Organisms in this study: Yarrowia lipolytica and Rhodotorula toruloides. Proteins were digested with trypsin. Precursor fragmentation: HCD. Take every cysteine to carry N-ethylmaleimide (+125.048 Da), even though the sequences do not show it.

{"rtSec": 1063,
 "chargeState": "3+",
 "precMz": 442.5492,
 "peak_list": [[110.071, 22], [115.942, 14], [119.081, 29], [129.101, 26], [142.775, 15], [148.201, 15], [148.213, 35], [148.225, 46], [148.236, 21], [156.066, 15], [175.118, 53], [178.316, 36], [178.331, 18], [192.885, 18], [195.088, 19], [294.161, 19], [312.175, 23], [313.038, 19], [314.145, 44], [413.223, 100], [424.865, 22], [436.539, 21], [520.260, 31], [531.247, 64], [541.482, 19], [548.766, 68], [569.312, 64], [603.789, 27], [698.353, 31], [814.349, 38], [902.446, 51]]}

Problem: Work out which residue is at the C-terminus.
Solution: Residue: arginine (R).

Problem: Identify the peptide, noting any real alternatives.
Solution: TQGHGFEGVTHR
How sure: 99%

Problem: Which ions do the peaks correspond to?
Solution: {"imm(H)": 110.071, "y1": 175.118, "internal-GH": 195.088, "y2": 312.175, "y3": 413.223, "prec-H2O^3": 436.539, "y9^2": 520.260, "y10^2": 548.766, "y5": 569.312, "y11-H2O^2": 603.789, "y6": 698.353, "b8": 814.349, "y8": 902.446}

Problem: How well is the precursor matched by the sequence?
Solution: The expected m/z is 442.5497, making the error -1.1 ppm.

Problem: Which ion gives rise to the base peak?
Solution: It is y3 at m/z 413.223: the last 3 residues (THR), charge 1+.

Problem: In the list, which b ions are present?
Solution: b8.

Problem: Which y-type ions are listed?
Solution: y1, y2, y3, y5, y6, y8, y9 and y10.